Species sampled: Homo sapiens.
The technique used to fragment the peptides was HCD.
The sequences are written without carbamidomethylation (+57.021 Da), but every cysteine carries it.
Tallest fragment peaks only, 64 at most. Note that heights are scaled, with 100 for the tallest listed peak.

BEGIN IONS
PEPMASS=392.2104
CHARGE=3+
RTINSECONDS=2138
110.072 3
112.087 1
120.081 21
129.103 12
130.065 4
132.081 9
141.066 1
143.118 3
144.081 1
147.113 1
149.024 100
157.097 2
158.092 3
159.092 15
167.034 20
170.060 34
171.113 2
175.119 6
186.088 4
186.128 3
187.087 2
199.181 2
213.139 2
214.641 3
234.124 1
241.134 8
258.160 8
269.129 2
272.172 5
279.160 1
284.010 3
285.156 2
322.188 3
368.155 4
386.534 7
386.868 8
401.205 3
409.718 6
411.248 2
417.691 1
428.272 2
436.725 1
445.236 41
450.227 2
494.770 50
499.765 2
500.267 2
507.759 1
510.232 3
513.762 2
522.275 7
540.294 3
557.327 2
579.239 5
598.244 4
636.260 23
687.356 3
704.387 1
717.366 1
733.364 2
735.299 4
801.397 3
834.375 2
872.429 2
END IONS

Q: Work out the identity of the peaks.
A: 175.119 y1; 272.172 y2; 428.272 y3; 214.641 y3++; 279.160 y4++; 704.387 y5; 409.718 y6++; 445.236 y7++; 494.770 y8++; 158.092 y1-NH3; 411.248 y3-NH3; 540.294 y4-NH3; 687.356 y5-NH3; 801.397 y6-NH3; 401.205 y6-NH3++; 436.725 y7-NH3++; 258.160 a2; 386.534 p-NH3+++; 285.156 internal VAN; 112.087 R-NH3 immonium; 120.081 F immonium; 159.092 W immonium; 386.868 p-NH3+++ isotope

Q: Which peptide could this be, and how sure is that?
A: WVANFERPR, 99%

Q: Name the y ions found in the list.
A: y1, y2, y3, y4, y5, y6, y7 and y8.

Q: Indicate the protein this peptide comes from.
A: Cryptochrome-1 (CRY1, Q16526), residues 230 to 238.

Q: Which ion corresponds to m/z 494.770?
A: The peak at m/z 494.770 is assigned to y8++, which represents the last 8 residues (VANFERPR), charge 2+.

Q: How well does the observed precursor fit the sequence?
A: Compared with the calculated m/z (392.2087), the error amounts to +4.3 ppm.